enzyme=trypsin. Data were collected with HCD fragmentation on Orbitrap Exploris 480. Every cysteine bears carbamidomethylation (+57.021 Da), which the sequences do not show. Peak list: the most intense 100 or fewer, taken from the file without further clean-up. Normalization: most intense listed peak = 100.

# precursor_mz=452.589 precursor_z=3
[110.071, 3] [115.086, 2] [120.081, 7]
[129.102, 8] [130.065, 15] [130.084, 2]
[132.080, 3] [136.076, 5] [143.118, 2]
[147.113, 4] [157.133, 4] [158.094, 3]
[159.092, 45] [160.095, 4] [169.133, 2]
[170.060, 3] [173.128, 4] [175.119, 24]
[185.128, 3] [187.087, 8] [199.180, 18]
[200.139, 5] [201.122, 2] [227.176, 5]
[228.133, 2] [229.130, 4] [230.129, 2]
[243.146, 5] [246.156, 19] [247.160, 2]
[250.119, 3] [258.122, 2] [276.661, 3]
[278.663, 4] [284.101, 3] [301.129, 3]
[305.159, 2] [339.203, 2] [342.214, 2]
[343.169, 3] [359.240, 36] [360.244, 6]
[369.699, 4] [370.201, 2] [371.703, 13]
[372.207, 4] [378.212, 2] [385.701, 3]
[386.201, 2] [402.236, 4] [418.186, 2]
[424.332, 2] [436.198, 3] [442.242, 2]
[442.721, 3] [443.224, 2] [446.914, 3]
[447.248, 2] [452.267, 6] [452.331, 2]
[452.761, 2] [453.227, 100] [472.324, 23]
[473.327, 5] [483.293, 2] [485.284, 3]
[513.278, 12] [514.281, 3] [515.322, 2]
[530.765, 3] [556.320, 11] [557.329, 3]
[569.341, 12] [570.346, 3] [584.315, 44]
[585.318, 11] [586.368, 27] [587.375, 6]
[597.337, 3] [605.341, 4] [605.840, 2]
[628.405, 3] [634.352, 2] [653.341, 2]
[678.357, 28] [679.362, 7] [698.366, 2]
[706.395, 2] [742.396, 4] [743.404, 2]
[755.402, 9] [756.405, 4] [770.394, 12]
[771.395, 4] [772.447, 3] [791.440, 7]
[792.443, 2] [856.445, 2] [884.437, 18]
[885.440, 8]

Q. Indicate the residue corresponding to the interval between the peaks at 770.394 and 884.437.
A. The observed gap, 114.043, agrees with the residue mass of asparagine (N), 114.043.

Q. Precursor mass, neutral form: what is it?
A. Result 1354.745 Da; calc: (m/z − 1.00728) × 3.

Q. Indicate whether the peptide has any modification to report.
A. No modifications to list.

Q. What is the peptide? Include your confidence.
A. ADRVAAWNLLAR 0.99

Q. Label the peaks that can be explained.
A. 159.092 immonium W, 584.315 b6, 359.240 y3, 586.368 y5, 175.119 y1, 472.324 y4, 246.156 y2, 199.180 int LL-CO, 884.437 b8, 513.278 b5, 770.394 b7, 569.341 y5-NH3, 556.320 a6, 585.318 b6+i, 885.440 b8+i, 587.375 y5+i, 360.244 y3+i, 473.327 y4+i, 200.139 int NL-CO, 227.176 int LL, 742.396 a7, 157.133 int LA-CO, 771.395 b7+i, 229.130 y2-NH3, 160.095 immonium W+i, 514.281 b5+i, 185.128 int LA, 385.701 b7^2, 158.094 y1-NH3, 446.914 p-NH3^3, 343.169 b3, 772.447 y6, 570.346 y5-NH3+i, 301.129 int WN, 442.721 b8^2, 485.284 a5, 228.133 int NL, 447.248 p-NH3^3+i, 378.212 y6-NH3^2, 442.242 b4, 743.404 a7+i, 258.122 int AW, 342.214 y3-NH3, 856.445 a8, 230.129 int AW-CO, 443.224 b8^2+i, 386.201 b7^2+i, 634.352 y11-NH3^2, 247.160 y2+i

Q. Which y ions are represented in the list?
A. y1, y2, y3, y4, y5 and y6.